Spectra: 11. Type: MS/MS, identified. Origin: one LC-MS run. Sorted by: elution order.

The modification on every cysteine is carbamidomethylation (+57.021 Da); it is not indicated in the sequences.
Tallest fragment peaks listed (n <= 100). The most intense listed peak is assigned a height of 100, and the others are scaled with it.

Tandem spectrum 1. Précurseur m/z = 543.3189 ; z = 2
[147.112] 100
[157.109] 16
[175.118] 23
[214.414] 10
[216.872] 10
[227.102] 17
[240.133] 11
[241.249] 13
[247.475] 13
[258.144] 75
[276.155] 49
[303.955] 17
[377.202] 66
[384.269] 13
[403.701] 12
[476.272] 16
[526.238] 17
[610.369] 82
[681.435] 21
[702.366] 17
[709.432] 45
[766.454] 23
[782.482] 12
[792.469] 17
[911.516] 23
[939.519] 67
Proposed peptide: RKVPEVTEK
ID confidence: 99%
Precursor error: -0.7 ppm
Share of listed intensity explained: 77%
Marked peaks: y1+ at 147.112, int PE at 227.102, y2-H2O+ at 258.144, y2+ at 276.155, y3+ at 377.202, b3+ at 384.269, y4+ at 476.272, b5+ at 610.369, a6+ at 681.435, y6+ at 702.366, b6+ at 709.432, b7-H2O+ at 792.469, y8-H2O+ at 911.516, b8+ at 939.519

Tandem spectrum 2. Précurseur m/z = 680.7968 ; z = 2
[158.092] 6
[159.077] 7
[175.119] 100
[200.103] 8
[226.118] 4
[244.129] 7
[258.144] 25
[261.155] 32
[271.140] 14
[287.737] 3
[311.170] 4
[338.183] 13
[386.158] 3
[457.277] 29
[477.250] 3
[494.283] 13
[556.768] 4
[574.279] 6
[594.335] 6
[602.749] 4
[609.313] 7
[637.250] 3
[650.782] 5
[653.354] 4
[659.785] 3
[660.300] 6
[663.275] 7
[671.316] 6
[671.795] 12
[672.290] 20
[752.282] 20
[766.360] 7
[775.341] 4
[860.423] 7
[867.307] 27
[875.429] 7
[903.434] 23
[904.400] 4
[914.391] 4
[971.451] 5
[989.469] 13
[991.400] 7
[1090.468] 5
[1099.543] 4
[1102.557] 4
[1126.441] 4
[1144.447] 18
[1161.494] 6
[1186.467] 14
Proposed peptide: DDYSRDDYRR
ID confidence: 90%
Precursor error: -1.0 ppm
Share of listed intensity explained: 42%
Marked peaks: y1-NH3+ at 158.092, y1+ at 175.119, y3-NH3+ at 477.250, y3+ at 494.283, y8-H2O++ at 556.768, y4+ at 609.313, b5+ at 637.250, parent-H2O++ at 671.795, parent-NH3++ at 672.290, b6+ at 752.282, b7+ at 867.307, b9+ at 1186.467

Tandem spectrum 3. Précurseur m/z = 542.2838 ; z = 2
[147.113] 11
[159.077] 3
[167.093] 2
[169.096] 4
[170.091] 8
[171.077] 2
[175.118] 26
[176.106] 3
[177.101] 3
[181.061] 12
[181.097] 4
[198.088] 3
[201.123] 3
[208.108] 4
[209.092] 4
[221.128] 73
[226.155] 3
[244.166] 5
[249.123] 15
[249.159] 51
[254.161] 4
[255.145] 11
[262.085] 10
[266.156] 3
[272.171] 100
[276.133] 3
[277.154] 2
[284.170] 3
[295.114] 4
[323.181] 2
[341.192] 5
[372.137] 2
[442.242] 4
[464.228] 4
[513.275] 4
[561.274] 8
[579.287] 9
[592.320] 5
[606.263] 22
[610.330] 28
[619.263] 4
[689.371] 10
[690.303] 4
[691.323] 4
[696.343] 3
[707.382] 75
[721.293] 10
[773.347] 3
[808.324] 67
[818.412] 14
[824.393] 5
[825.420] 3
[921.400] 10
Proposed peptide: TFQPPATGHK
ID confidence: 99%
Precursor error: +2.0 ppm
Share of listed intensity explained: 38%
Marked peaks: y1+ at 147.113, a2+ at 221.128, b2+ at 249.123, y2+ at 284.170, y3-H2O+ at 323.181, y3+ at 341.192, y4+ at 442.242, y5+ at 513.275, int PPATGH at 561.274, y6-H2O+ at 592.320, y6+ at 610.330, y7-H2O+ at 689.371, y7+ at 707.382, y8-NH3+ at 818.412

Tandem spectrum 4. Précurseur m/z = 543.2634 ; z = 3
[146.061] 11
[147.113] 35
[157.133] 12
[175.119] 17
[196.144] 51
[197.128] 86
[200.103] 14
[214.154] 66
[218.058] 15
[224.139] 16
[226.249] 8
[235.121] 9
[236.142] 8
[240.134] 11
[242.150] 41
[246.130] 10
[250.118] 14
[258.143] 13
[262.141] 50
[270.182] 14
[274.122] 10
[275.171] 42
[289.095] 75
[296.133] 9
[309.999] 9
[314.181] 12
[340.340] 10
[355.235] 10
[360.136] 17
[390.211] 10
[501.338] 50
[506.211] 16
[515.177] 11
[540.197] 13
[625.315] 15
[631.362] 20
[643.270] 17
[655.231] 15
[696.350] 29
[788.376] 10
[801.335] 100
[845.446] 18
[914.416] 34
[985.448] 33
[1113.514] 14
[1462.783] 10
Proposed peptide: QLLCGAAIGTHEDDK
ID confidence: 99%
Precursor error: +0.7 ppm
Share of listed intensity explained: 56%
Marked peaks: y1+ at 147.113, int GAA at 200.103, a2+ at 214.154, int CG at 218.058, b2-H2O+ at 224.139, b2+ at 242.150, y2+ at 262.141, int LC at 274.122, int CGA at 289.095, int GTH at 296.133, b3+ at 355.235, y3-NH3+ at 360.136, y4+ at 506.211, b6-H2O+ at 625.315, y5+ at 643.270, b7-H2O+ at 696.350, y7+ at 801.335, y8+ at 914.416, y9+ at 985.448, y11+ at 1113.514

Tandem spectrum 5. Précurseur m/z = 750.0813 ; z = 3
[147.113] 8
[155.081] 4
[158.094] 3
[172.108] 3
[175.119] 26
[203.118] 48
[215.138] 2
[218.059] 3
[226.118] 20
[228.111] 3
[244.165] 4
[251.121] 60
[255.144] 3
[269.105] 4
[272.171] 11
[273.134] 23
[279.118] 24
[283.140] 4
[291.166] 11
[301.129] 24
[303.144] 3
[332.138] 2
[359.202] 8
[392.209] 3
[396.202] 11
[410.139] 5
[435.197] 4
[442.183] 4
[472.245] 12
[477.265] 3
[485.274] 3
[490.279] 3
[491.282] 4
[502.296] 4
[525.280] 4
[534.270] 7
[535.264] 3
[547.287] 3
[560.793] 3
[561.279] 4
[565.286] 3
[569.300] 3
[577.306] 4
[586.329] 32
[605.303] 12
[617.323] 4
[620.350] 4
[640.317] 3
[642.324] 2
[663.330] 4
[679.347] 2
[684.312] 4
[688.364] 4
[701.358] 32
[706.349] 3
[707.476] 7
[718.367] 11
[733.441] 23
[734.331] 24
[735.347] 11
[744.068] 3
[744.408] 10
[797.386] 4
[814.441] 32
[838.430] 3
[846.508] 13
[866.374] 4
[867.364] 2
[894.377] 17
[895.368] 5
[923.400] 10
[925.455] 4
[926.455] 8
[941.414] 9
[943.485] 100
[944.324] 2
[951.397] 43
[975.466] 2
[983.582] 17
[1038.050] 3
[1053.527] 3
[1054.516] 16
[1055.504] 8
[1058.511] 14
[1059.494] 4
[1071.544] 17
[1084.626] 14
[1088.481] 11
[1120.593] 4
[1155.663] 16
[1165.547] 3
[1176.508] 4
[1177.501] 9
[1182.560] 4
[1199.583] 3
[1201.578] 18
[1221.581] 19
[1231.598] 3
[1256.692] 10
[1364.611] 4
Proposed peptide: RRPIMSNHTATHILNFALR
ID confidence: 90%
Precursor error: +2.2 ppm
Share of listed intensity explained: 13%
Marked peaks: y1-NH3+ at 158.094, y1+ at 175.119, b9++ at 547.287, y5+ at 620.350, y6+ at 733.441, parent-H2O+++ at 744.068, parent-NH3+++ at 744.408, b7-NH3+ at 838.430, y7+ at 846.508, y8+ at 983.582, y18-NH3++ at 1038.050, y9+ at 1084.626, y10+ at 1155.663

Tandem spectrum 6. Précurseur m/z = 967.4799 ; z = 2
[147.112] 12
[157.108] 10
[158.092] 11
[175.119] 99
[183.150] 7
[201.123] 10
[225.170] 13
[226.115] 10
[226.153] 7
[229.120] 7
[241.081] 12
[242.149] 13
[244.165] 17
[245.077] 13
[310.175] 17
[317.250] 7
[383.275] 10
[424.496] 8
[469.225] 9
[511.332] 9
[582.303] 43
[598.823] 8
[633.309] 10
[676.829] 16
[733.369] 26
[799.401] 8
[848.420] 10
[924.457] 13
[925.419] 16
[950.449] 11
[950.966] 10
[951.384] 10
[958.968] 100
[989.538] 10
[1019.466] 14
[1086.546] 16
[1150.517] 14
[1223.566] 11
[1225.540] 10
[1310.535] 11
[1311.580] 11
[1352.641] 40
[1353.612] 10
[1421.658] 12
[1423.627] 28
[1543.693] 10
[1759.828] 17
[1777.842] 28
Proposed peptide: RILQLCMGNHELYMR
ID confidence: 99%
Precursor error: -1.7 ppm
Share of listed intensity explained: 62%
Marked peaks: y1-H2O+ at 157.108, y1-NH3+ at 158.092, y1+ at 175.119, int LQ at 242.149, b3+ at 383.275, y3+ at 469.225, b4+ at 511.332, y4+ at 582.303, b11++ at 676.829, b12++ at 733.369, parent-NH3++ at 958.968, y8+ at 1019.466, b9+ at 1086.546, y9+ at 1150.517, y10+ at 1310.535, b11+ at 1352.641, y11+ at 1423.627, b14+ at 1759.828, y14+ at 1777.842

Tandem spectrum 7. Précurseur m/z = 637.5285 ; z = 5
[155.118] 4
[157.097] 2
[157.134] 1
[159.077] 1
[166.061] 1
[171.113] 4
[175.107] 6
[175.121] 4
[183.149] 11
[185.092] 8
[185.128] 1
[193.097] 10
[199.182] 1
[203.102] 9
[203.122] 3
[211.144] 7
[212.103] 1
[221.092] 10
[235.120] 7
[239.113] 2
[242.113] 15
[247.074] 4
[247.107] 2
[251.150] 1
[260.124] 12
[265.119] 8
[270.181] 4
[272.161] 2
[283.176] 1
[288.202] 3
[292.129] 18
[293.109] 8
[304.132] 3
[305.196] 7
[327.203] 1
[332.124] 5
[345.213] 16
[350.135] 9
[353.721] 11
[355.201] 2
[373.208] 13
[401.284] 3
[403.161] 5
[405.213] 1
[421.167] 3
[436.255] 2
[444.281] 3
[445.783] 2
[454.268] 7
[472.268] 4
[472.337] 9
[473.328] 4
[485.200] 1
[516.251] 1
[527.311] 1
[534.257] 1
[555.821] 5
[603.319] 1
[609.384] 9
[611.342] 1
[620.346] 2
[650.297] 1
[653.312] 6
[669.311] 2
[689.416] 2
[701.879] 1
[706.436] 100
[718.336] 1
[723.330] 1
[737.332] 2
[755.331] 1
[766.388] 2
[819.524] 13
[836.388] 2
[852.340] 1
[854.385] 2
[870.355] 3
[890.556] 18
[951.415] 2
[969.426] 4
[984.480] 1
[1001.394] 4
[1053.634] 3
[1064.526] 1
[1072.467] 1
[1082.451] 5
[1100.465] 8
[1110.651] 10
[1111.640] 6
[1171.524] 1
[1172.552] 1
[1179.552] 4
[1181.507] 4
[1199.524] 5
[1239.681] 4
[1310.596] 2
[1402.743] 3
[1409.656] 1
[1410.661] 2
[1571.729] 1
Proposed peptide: TTGIVMDSGDGVTHTVPIYEGYALPHAILR
ID confidence: 99%
Precursor error: -0.3 ppm
Share of listed intensity explained: 74%
Marked peaks: int GV at 157.097, int AL-CO at 157.134, int TG at 159.077, int GI at 171.113, a2+ at 175.107, y1+ at 175.121, int PI-CO at 183.149, b2-H2O+ at 185.092, int AL at 185.128, int GY-CO at 193.097, b2+ at 203.102, int PI at 211.144, int GY at 221.092, int PH at 235.120, int TH at 239.113, b3-H2O+ at 242.113, int MD at 247.074, b3+ at 260.124, int GIV at 270.181, int TGI at 272.161, y2+ at 288.202, int GYA at 292.129, y5++ at 305.196, int YEG-H2O at 332.124, y6-NH3++ at 345.213, int YEG at 350.135, y6++ at 353.721, b4-H2O+ at 355.201, b4+ at 373.208, y3+ at 401.284, int GYAL at 405.213, a5+ at 444.281, y8++ at 445.783, b5-H2O+ at 454.268, b5+ at 472.268, y9++ at 527.311, y10++ at 555.821, b6+ at 603.319, y5+ at 609.384, y11-H2O++ at 611.342, y11++ at 620.346, y6-NH3+ at 689.416, y12++ at 701.879, y6+ at 706.436, b7+ at 718.336, int PIYEGY at 723.330, y7+ at 819.524, y8+ at 890.556, y9+ at 1053.634, y10+ at 1110.651, y11+ at 1239.681, y12+ at 1402.743, b16+ at 1571.729

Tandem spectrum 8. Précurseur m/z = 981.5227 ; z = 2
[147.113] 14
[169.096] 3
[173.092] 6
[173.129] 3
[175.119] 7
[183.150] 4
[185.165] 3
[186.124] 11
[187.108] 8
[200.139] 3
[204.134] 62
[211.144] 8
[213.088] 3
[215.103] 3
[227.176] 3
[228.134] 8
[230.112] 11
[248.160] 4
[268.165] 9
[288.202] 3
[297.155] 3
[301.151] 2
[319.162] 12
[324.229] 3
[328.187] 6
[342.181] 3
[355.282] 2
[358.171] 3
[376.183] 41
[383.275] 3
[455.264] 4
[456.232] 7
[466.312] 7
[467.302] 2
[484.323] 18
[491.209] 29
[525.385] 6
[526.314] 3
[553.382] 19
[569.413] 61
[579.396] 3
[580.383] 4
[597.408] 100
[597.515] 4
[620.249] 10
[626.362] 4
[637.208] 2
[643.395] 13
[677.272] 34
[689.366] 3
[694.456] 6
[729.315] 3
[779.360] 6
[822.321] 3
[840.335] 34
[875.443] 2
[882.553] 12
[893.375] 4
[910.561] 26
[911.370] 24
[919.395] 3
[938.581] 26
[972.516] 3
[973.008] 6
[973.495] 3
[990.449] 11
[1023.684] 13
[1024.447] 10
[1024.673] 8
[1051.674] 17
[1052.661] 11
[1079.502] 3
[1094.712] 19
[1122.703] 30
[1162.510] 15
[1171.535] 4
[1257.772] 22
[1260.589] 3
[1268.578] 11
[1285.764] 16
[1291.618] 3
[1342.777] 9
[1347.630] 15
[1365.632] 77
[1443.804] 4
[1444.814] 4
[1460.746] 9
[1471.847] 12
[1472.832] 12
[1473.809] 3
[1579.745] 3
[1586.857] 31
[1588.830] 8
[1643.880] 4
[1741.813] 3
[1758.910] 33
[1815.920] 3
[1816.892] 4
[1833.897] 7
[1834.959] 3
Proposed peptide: RIITIPPFLAYGEDGDGK
ID confidence: 99%
Precursor error: +2.6 ppm
Share of listed intensity explained: 73%
Marked peaks: y1+ at 147.113, int IP-CO at 183.150, y2-H2O+ at 186.124, y2-NH3+ at 187.108, y2+ at 204.134, int IP at 211.144, int II at 227.176, y3-H2O+ at 301.151, y3+ at 319.162, int PPF at 342.181, a3+ at 355.282, y4-H2O+ at 358.171, y4+ at 376.183, b3+ at 383.275, int IPPF at 455.264, b4-H2O+ at 466.312, b4-NH3+ at 467.302, b4+ at 484.323, y5+ at 491.209, a5+ at 569.413, b5-H2O+ at 579.396, b5-NH3+ at 580.383, b5+ at 597.408, y6+ at 620.249, b11++ at 643.395, y7+ at 677.272, int PPFLAY at 689.366, b6+ at 694.456, y8-H2O+ at 822.321, y8+ at 840.335, y9+ at 911.370, b8+ at 938.581, parent-H2O++ at 972.516, parent-NH3++ at 973.008, y10+ at 1024.447, b9+ at 1051.674, a10+ at 1094.712, b10+ at 1122.703, y11+ at 1171.535, a11+ at 1257.772, y12+ at 1268.578, b11+ at 1285.764, b12+ at 1342.777, y13-H2O+ at 1347.630, y13+ at 1365.632, y15+ at 1579.745, b14+ at 1586.857, b15+ at 1643.880, b16+ at 1758.910, b17+ at 1815.920

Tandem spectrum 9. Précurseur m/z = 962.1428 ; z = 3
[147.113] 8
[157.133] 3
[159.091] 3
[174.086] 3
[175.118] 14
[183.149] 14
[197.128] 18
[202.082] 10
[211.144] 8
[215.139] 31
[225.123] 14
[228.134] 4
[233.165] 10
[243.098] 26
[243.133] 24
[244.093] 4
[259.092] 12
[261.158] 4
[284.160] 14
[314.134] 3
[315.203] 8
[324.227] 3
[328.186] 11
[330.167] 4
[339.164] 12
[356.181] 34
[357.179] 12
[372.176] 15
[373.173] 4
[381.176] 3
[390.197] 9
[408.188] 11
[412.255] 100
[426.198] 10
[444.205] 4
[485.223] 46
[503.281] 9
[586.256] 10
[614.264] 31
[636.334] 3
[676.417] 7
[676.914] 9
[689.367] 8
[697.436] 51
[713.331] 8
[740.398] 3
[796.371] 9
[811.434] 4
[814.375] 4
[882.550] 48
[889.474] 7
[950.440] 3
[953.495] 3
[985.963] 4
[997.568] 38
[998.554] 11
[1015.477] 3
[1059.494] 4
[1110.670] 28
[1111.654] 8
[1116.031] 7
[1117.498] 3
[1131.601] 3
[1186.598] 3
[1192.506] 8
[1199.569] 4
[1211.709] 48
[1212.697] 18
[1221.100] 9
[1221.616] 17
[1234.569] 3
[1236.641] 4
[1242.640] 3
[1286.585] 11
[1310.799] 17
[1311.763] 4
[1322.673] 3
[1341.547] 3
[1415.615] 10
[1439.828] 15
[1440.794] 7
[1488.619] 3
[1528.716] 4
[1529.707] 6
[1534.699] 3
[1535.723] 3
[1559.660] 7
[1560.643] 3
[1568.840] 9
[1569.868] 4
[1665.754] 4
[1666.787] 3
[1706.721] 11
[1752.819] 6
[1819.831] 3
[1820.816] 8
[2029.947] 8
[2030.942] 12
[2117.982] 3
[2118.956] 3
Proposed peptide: ELNSPILFAFSHLESSDGEAGRDPPAK
ID confidence: 99%
Precursor error: +0.9 ppm
Share of listed intensity explained: 28%
Marked peaks: y1+ at 147.113, a2+ at 215.139, b2-H2O+ at 225.123, b2+ at 243.133, y3+ at 315.203, int PIL at 324.227, int LES at 330.167, b3-H2O+ at 339.164, b3+ at 357.179, int DPPA at 381.176, y4+ at 412.255, b4-H2O+ at 426.198, b4+ at 444.205, b6-H2O+ at 636.334, y7+ at 740.398, y8+ at 811.434, y18++ at 950.440, y19++ at 985.963, y20++ at 1059.494, y21++ at 1116.031, y12+ at 1199.569, y23++ at 1221.100, y13+ at 1286.585, y14+ at 1415.615, y15+ at 1528.716, y15+ isotope at 1529.707, y16+ at 1665.754, y17+ at 1752.819, y20+ at 2117.982

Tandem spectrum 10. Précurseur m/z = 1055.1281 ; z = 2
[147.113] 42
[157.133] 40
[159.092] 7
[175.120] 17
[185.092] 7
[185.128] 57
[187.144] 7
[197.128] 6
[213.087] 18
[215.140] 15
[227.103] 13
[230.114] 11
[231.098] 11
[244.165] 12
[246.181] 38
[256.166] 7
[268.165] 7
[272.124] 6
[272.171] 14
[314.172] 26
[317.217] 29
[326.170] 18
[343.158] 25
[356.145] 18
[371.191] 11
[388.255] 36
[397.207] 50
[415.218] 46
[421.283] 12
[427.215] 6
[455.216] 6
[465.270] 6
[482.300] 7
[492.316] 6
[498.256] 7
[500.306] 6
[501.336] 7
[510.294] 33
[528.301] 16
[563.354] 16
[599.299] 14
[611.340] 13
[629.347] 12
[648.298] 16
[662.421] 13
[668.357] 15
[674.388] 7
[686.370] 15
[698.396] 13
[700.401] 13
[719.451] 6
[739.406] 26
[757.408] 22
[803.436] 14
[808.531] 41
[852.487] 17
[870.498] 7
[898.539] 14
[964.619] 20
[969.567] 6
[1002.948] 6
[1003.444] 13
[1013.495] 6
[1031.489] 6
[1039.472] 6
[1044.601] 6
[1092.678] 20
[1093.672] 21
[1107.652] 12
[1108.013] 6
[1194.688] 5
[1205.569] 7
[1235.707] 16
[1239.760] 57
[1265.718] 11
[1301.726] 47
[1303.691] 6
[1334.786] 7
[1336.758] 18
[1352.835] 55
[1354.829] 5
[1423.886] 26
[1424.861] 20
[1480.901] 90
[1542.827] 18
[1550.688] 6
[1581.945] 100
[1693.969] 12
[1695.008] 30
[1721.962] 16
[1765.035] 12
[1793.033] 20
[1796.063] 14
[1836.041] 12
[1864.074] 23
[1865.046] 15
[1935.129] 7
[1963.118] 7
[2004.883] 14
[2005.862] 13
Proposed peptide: ALETLTGALFQRPPLIAAVK
ID confidence: 99%
Precursor error: +2.8 ppm
Share of listed intensity explained: 71%
Marked peaks: y1+ at 147.113, a2+ at 157.133, b2+ at 185.128, int TL-CO at 187.144, int TL-H2O at 197.128, int ET-H2O at 213.087, int TL at 215.140, int TGA at 230.114, int ET at 231.098, y2+ at 246.181, int IAA at 256.166, b3+ at 314.172, y3+ at 317.217, y4+ at 388.255, b4-H2O+ at 397.207, b4+ at 415.218, int PPLI at 421.283, int PPLIA at 492.316, a5+ at 500.306, y5+ at 501.336, b5-H2O+ at 510.294, b5+ at 528.301, int PPLIAA at 563.354, b6-H2O+ at 611.340, b6+ at 629.347, b7-H2O+ at 668.357, b7+ at 686.370, b8-H2O+ at 739.406, b8+ at 757.408, y8+ at 808.531, b9-H2O+ at 852.487, b9+ at 870.498, y17++ at 898.539, y9+ at 964.619, y10+ at 1092.678, y10+ isotope at 1093.672, y11+ at 1239.760, b12+ at 1301.726, y12+ at 1352.835, y13+ at 1423.886, y14+ at 1480.901, y15+ at 1581.945, y16+ at 1695.008, b16+ at 1721.962, a17+ at 1765.035, b17+ at 1793.033, y17+ at 1796.063, b18+ at 1864.074, a19+ at 1935.129, b19+ at 1963.118

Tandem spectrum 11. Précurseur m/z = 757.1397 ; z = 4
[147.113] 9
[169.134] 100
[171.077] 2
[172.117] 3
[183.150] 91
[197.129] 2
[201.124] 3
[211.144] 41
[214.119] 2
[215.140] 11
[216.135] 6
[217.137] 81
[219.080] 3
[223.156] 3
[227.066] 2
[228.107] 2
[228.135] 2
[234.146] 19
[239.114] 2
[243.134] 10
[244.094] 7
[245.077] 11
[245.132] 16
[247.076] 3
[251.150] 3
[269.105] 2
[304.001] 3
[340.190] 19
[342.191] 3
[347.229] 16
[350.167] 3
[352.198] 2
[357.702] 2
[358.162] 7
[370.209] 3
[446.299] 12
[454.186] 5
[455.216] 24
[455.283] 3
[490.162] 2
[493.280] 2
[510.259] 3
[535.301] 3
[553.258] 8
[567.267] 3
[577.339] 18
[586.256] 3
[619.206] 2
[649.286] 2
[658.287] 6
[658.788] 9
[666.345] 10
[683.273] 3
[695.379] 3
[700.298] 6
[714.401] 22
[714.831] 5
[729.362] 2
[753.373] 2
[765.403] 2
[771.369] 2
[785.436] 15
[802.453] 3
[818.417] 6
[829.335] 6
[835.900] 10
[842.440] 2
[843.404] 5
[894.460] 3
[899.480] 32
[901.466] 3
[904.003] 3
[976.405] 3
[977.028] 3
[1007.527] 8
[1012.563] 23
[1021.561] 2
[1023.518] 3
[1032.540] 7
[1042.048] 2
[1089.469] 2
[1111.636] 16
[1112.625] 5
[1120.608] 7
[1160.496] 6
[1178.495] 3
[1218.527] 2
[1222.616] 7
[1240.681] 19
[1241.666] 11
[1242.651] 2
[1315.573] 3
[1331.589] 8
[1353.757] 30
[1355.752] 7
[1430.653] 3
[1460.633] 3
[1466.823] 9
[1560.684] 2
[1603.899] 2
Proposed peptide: IMPLEDMNEFTTHILEVINAHMVLSK
ID confidence: 99%
Precursor error: +5.8 ppm
Share of listed intensity explained: 46%
Marked peaks: y1+ at 147.113, y4-NH3++ at 215.140, y2-H2O+ at 216.135, a2+ at 217.137, y2+ at 234.146, b2+ at 245.132, int PLE at 340.190, y3+ at 347.229, int THI at 352.198, y6++ at 357.702, int LED at 358.162, y4+ at 446.299, int NAHM at 454.186, int PLED at 455.216, int EDMN at 490.162, int HILE at 493.280, y14+++ at 535.301, y5+ at 577.339, int PLEDM at 586.256, int PLEDMN at 700.298, y6+ at 714.401, y7+ at 785.436, y14++ at 802.453, y8+ at 899.480, y17++ at 977.028, y9+ at 1012.563, y18-H2O++ at 1032.540, y10+ at 1111.636, y11+ at 1240.681, y12+ at 1353.757, y14+ at 1603.899

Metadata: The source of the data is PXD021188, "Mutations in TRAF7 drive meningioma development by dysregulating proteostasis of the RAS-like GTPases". The sample was obtained from Homo sapiens. Tryptic digests of meningeal cells; about 3 µg peptides on an Ultimate 3000 RSLCnano with in-house C18 column and 140 min gradient, coupled to a Q Exactive HF; data-dependent top-16 acquisition, positive mode, HCD. Sample details: material: primary meningeal cells; extract: tryptic digest, total proteome. Protein cleavage by trypsin. Data were collected on Q Exactive HF.